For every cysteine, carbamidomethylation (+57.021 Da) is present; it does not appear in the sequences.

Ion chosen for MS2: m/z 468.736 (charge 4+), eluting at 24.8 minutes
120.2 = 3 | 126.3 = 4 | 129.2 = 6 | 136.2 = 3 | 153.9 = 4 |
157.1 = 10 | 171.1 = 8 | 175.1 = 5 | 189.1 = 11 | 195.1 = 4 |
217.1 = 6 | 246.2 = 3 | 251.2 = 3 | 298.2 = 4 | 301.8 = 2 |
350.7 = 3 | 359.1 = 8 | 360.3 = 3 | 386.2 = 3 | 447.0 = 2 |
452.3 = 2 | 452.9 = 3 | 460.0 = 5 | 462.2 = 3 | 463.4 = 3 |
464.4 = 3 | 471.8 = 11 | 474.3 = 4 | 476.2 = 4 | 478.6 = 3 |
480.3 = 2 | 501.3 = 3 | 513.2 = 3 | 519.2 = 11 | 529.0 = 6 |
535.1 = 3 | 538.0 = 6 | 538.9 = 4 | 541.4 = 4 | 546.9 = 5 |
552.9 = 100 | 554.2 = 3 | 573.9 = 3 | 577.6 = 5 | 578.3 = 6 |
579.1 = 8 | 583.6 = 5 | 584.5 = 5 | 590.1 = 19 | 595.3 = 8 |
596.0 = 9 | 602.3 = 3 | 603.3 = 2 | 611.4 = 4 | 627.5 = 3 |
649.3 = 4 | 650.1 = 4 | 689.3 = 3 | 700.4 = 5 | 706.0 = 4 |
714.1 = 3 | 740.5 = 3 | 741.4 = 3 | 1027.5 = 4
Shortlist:
#1 SETQRDVAREPEDLAR, 99%
Modifications: none
Monoisotopic mass: 1870.9133 Da
Intensity explained: 50%
Bond coverage: 10 of 15
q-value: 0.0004
Order taken from the database: D6-V7, A8-E12
Ion assignments: y1 = 175.1 | y2 = 246.2 | y3 = 359.1 | y4 = 474.3 | y9^2 = 529.0 | y12^2 = 714.1 | y13^3 = 519.2 | y14^3 = 552.9 | y15^3 = 596.0 | b2 = 217.1 | b5 = 602.3 | y1-18 = 157.1 | a2 = 189.1 | y15-18^3 or y15-17^3 = 590.1 | y3 M+1 = 360.3

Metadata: The analysed material came from Methylorubrum extorquens PA1. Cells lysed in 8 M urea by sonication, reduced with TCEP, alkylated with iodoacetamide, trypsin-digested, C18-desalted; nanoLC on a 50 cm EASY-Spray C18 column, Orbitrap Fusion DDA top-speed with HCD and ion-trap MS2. For digestion, trypsin was used. For these measurements the instrument was Orbitrap Fusion and fragmentation was done by HCD. Fragment masses are of low resolution, good to about 0.5 m/z.